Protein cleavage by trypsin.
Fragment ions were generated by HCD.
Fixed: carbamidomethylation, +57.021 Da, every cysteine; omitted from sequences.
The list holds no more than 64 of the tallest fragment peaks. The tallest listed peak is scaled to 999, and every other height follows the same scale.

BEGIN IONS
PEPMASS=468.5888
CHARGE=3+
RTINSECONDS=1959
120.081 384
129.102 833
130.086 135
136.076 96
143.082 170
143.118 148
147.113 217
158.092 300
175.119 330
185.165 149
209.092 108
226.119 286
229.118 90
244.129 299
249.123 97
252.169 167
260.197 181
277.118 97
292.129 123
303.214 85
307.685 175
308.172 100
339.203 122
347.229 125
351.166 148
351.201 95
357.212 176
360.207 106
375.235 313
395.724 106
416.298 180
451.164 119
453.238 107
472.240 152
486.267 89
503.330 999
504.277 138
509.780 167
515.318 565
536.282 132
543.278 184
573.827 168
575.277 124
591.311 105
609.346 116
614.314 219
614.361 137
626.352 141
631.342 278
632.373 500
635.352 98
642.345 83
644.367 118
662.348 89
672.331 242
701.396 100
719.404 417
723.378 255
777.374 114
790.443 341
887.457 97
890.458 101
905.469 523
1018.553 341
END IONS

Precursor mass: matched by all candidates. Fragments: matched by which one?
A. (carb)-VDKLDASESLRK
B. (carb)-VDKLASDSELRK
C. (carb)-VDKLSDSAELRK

Best fit: A

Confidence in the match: confident
Fragment annotation: 129.102: y1-H2O | 130.086: y1-NH3 | 143.082: b1 | 147.113: y1 | 229.118: int(LD) | 244.129: int(DK) | 252.169: y4 2+ | 303.214: y2 | 307.685: y5-H2O 2+ | 351.201: y6-H2O 2+ | 357.212: int(DKL) | 360.207: y6 2+ | 395.724: y7 2+ | 416.298: y3 | 453.238: y8 2+ | 472.240: int(DKLD) | 486.267: int(ESLR) | 503.330: y4 | 509.780: y9 2+ | 573.827: y10 2+ | 614.314: b5 | 614.361: y5-H2O | 631.342: y11 2+ | 632.373: y5 | 701.396: y6-H2O | 719.404: y6 | 790.443: y7 | 887.457: y8-H2O | 905.469: y8 | 1018.553: y9